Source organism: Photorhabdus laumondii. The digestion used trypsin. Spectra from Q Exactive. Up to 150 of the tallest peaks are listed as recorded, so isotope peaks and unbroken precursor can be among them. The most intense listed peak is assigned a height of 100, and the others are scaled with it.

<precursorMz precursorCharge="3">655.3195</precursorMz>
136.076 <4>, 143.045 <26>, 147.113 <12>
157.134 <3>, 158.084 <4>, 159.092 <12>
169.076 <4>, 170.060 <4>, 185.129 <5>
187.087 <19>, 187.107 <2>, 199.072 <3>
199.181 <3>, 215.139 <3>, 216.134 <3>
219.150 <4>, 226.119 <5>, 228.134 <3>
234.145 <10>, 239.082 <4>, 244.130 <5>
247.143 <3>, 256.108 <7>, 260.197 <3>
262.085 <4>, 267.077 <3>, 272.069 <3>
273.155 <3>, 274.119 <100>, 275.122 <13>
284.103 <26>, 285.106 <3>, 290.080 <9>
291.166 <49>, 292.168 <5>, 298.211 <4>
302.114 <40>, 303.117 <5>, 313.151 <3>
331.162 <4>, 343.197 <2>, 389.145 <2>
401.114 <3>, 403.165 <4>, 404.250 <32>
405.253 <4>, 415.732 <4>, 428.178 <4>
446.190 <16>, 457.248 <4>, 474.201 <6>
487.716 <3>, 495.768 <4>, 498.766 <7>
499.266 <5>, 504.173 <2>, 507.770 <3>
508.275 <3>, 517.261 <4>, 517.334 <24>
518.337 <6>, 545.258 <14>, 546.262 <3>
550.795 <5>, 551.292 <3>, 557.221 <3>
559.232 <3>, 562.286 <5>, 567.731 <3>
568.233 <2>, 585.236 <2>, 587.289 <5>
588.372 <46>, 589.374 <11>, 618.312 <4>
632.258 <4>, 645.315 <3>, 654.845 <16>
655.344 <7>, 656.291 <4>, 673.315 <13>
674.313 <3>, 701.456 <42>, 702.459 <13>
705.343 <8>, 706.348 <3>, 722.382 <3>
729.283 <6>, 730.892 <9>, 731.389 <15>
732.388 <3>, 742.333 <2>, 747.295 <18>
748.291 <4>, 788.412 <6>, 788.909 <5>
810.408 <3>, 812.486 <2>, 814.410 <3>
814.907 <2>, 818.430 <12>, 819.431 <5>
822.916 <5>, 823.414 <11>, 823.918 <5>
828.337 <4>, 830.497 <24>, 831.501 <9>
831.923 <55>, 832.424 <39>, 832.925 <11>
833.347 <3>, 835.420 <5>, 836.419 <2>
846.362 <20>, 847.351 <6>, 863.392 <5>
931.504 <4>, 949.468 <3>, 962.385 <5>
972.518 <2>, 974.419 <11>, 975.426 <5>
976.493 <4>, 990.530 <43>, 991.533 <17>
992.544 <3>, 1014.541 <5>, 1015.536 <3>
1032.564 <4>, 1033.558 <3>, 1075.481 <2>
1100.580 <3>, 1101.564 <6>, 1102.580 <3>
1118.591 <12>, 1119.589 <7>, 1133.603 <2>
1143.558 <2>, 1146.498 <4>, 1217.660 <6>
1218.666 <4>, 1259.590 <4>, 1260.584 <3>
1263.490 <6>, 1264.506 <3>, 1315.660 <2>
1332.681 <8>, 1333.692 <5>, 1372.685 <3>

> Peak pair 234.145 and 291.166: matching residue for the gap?
Subtraction gives 57.021, which matches the residue mass of glycine (G) (57.021).

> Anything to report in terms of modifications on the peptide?
Yes, the peptide is modified: carbamidomethylation on C9.

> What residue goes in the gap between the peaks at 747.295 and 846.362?
The observed gap, 99.067, agrees with the residue mass of valine (V), 99.068.

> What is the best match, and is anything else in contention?
1) DWSDKDVQC(cam)ELALIGSK: 99%

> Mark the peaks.
y1: 147.113
internal-LA-CO: 157.134
immonium W: 159.092
internal-LA: 185.129
y2-H2O: 216.134
internal-VQ: 228.134
y2: 234.145
internal-DK: 244.130
internal-C(cam)E-CO: 262.085
internal-C(cam)E-H2O: 272.069
y3-H2O: 273.155
a2: 274.119
a2 isotope: 275.122
b2-H2O: 284.103
b2-H2O isotope: 285.106
internal-C(cam)E: 290.080
y3: 291.166
y3 isotope: 292.168
internal-LAL: 298.211
b2: 302.114
b2 isotope: 303.117
internal-SDK-H2O: 313.151
internal-SDK: 331.162
internal-KDV: 343.197
b3: 389.145
internal-C(cam)EL: 403.165
y4: 404.250
y4 isotope: 405.253
internal-SDKD: 446.190
internal-C(cam)ELA: 474.201
b8(2+): 487.716
y9(2+): 495.768
b4: 504.173
y5: 517.334
y5 isotope: 518.337
y10-H2O(2+): 550.795
y10-H2O(2+) isotope: 551.292
b9(2+): 567.731
b9(2+) isotope: 568.233
y6: 588.372
y6 isotope: 589.374
y7: 701.456
y7 isotope: 702.459
y13-NH3(2+): 722.382
b6-H2O: 729.283
y13(2+): 730.892
y13(2+) isotope: 731.389
b6: 747.295
b6 isotope: 748.291
y14(2+): 788.412
y14(2+) isotope: 788.909
y8-H2O: 812.486
y15-H2O(2+): 822.916
y15-NH3(2+): 823.414
y15-NH3(2+) isotope: 823.918
y8: 830.497
y8 isotope: 831.501
y15(2+): 831.923
y15(2+) isotope: 832.424
y15(2+) 2nd isotope: 832.925
b7: 846.362
y9-H2O: 972.518
b8: 974.419
b8 isotope: 975.426
y9: 990.530
y9 isotope: 991.533
y9 2nd isotope: 992.544
y10-H2O: 1100.580
y10-NH3: 1101.564
y10-NH3 isotope: 1102.580
y10: 1118.591
y10 isotope: 1119.589
y11: 1217.660
y11 isotope: 1218.666
b10: 1263.490
b10 isotope: 1264.506
y12-NH3: 1315.660
y12: 1332.681
y12 isotope: 1333.692

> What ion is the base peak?
m/z 274.119 represents a2, namely the first 2 residues (DW), charge 1+, minus CO.

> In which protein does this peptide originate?
ATP synthase gamma chain (atpG, Q7NA93), residues 105 to 121.

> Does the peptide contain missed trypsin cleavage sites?
Yes; the enzyme missed 1, after K5.